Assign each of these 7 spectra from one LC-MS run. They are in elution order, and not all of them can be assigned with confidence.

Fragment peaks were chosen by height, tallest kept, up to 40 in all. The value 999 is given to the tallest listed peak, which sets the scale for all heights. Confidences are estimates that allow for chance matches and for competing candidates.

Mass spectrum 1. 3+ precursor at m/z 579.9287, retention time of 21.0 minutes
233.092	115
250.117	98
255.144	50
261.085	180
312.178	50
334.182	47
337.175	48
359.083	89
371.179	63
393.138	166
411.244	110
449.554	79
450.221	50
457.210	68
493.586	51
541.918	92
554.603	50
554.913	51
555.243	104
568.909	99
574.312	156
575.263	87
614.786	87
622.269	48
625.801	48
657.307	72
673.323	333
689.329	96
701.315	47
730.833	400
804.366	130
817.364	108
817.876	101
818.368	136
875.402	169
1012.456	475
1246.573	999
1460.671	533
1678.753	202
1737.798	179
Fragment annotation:
312.18  y2 +HR
411.24  y3 +V
673.32  y12²⁺
1460.67  y13 +D
730.83  y13²⁺
393.14  b3 +NYD
371.18  y7-H2O²⁺
261.09  b2-NH3
250.12  a2
Potential peptides:
#1 NYDIMNDLM[Oxidation]SGGVHR: about even, 60%
#2 NYDIM[Oxidation]NDLMSGGVHR: less likely, 30%
Positional isomers that this scan does not fully resolve.

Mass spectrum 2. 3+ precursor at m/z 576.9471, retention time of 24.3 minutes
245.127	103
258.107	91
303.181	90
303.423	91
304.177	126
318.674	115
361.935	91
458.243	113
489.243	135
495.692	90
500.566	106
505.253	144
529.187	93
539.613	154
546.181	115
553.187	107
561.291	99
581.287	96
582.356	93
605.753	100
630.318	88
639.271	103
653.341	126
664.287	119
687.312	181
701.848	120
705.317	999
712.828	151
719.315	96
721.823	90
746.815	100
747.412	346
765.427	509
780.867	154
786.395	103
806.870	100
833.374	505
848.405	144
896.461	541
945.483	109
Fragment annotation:
303.18  y2 +QR
489.24  y4 +AD
245.13  y4²⁺
705.32  y6 +ES
833.37  y7 +Q
765.43  b8
896.46  b9 +M
687.31  y6-H2O
806.87  y15-NH3²⁺
747.41  b8-H2O
258.11  QE internal
Potential peptides:
#1 VASAHVSLMQESADQR: highly likely, 90%
Modified residues: none
Elemental formula: C70H117N23O26S
Calculated monoisotopic mass: 1727.8261 Da
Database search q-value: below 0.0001
Order taken from the database: V1-L8, E11-S12, A13-D14, Q15-R16

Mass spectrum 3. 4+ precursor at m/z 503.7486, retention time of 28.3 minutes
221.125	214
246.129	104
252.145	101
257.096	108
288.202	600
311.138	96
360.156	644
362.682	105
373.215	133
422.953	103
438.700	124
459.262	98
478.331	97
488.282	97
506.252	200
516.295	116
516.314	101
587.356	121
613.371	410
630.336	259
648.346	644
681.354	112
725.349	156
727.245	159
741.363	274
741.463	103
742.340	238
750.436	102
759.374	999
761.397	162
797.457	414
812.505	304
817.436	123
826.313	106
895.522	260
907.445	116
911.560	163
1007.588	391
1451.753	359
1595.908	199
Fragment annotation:
288.20  y2 +LR
516.31  y4 +ID
613.37  y5 +P
741.46  y6 +K
812.51  y7 +A
911.56  y8 +V
1451.75  y13
516.30  y9-NH3²⁺
Potential peptides:
#1 TC[Carbamidomethyl]LDAGC[Carbamidomethyl]DAHVAKPIDLR: highly likely, 90%
Modified residues: carbamidomethylation on C2 and carbamidomethylation on C7
Elemental formula: C83H138N26O28S2
Calculated monoisotopic mass: 2010.9615 Da
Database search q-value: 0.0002
Order taken from the database: T1-A5, G6-H10, I15-D16, L17-R18

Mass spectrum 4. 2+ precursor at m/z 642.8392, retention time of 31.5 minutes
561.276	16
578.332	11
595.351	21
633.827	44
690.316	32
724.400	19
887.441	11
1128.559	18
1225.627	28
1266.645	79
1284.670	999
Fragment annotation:
561.28  y4
690.32  y5 +E
1128.56  y9
595.35  b5
724.40  b6 +E
633.83  precursor-H2O²⁺
Potential peptides:
#1 RPILDEWAER: highly likely, 90%
Modified residues: none
Elemental formula: C57H89N17O17
Calculated monoisotopic mass: 1283.6622 Da
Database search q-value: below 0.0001
Order taken from the database: P2-D5, W7-R10

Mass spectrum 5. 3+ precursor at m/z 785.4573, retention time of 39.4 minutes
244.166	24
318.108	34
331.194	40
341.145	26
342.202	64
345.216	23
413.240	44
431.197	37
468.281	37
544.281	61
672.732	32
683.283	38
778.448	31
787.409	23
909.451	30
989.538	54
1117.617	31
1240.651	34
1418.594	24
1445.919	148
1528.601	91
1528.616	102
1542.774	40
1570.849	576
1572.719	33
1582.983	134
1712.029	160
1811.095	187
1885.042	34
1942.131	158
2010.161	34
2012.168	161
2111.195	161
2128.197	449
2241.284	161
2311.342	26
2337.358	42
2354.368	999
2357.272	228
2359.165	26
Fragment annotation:
244.17  y2 +PK
345.22  y3 +T
1445.92  y13
1582.98  y14 +H
1712.03  y15 +E
1811.10  y16 +V
1942.13  y17 +M
2128.20  y19 +DA
2241.28  y20 +L
342.20  b3 +LLD
413.24  b4 +A
544.28  b5 +M
909.45  b8 +VEH
2010.16  b18
2111.20  b19 +T
2354.37  precursor
431.20  LDAM internal
Potential peptides:
#1 LLDAMVEHPILVNRPIVVTPK: almost certain, 99%
Modified residues: none
Elemental formula: C108H184N28O28S
Calculated monoisotopic mass: 2353.3556 Da
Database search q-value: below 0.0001
Order taken from the database: P9-V18, P20-K21

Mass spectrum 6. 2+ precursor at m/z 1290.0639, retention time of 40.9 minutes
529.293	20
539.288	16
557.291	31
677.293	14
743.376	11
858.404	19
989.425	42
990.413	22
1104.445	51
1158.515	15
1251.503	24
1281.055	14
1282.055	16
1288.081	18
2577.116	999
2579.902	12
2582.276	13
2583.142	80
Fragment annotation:
989.43  y9
1104.45  y10 +D
1251.50  y11 +F
557.29  b5
743.38  b6 +W
858.40  b7 +D
1158.52  b10 +NAD
539.29  b5-H2O
1281.06  precursor-H2O²⁺
Potential peptides:
#1 LDQTVWDNADAVFDPTDEDEAGR: highly likely, 90%
Modified residues: none
Elemental formula: C109H159N29O44
Calculated monoisotopic mass: 2578.1096 Da
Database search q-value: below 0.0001
Order taken from the database: L1-V5, N8-D10, A11-V12, P15-R23

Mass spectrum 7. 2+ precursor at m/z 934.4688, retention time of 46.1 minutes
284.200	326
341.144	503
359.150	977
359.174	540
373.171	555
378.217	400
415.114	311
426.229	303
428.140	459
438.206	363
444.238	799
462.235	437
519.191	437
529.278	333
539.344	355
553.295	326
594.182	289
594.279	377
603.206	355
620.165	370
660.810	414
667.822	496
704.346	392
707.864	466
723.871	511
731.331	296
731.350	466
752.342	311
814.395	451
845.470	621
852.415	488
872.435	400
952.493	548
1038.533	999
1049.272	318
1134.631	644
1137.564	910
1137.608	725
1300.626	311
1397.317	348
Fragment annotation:
852.42  y7
1038.53  y9 +SV
1137.61  y10 +V
359.15  b4
731.33  b7 +IVC[Carbamidomethyl]
341.14  b4-H2O
553.30  b6-H2O
Potential peptides:
#1 GVDSIVC[Carbamidomethyl]VSVNDVFVMK: highly likely, 90%
Modified residues: carbamidomethylation on C7
Elemental formula: C81H134N20O26S2
Calculated monoisotopic mass: 1866.9220 Da
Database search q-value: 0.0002
Order taken from the database: G1-S4, I5-C7, S9-V10, N11-K17

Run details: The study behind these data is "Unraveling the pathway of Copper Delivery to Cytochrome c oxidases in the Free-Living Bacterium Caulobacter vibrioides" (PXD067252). Biological source: Caulobacter vibrioides NA1000. Washed cell pellets lysed by pressure disruption with 0.01% SDS; FASP with DTT/iodoacetamide and overnight trypsin digestion; nanoElute C18 25 cm nano-LC coupled to timsTOF Pro, DDA-PASEF, Mascot search. Recorded for this sample: strain: NA1000; material: whole cells. Protein digestion was performed with trypsin. The mass spectrometer used for acquisition was timsTOF Pro.